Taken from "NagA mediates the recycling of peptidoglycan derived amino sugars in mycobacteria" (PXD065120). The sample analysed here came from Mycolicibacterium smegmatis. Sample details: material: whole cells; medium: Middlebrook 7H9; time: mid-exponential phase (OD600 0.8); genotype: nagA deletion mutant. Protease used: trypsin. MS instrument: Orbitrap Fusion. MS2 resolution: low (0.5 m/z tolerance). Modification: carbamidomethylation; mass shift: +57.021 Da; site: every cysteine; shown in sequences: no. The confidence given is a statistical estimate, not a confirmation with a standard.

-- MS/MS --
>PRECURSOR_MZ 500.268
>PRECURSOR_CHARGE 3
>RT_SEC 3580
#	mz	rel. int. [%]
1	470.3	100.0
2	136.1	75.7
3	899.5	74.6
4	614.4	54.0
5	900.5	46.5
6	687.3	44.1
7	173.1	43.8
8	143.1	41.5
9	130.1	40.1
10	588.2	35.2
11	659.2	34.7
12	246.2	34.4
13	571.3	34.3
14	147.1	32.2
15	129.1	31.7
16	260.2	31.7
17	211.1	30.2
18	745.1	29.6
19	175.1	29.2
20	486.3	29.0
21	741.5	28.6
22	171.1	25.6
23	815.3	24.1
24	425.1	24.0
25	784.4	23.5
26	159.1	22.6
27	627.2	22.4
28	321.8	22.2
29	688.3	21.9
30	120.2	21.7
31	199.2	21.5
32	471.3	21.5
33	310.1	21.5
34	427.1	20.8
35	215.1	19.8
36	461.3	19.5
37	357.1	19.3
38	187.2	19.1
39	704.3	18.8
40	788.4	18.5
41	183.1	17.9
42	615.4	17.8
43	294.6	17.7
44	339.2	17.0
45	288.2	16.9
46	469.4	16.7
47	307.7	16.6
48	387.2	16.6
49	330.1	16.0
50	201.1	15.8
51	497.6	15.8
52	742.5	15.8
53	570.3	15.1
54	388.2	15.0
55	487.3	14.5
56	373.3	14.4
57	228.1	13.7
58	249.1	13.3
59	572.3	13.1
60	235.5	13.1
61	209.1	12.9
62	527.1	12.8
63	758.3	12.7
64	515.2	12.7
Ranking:
1) YDHGDVAGLTPLLK: almost certain, 99%
Modifications: none | Elemental formula: C68H107N17O21 | Monoisotopic mass: 1497.7827 Da | Intensity explained: 35% | Backbone bonds with an ion: 9 of 13 | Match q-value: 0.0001 | Species: Mycolicibacterium smegmatis | Observed mass: 1497.782 Da | Order not fixed by the main ion series: Y1-D5
Marked peaks: 129.1 is y1-H2O | 136.1 is imm. Y | 147.1 is y1 | 187.2 is y3²⁺ | 260.2 is y2 | 294.6 is b5²⁺ | 373.3 is y3 | 470.3 is y4 | 471.3 is y4 13C | 515.2 is b10²⁺ | 571.3 is y5 | 572.3 is y5 13C | 588.2 is b5 | 687.3 is b6 | 688.3 is b6 13C | 741.5 is y7 | 742.5 is y7 13C | 758.3 is b7 | 815.3 is b8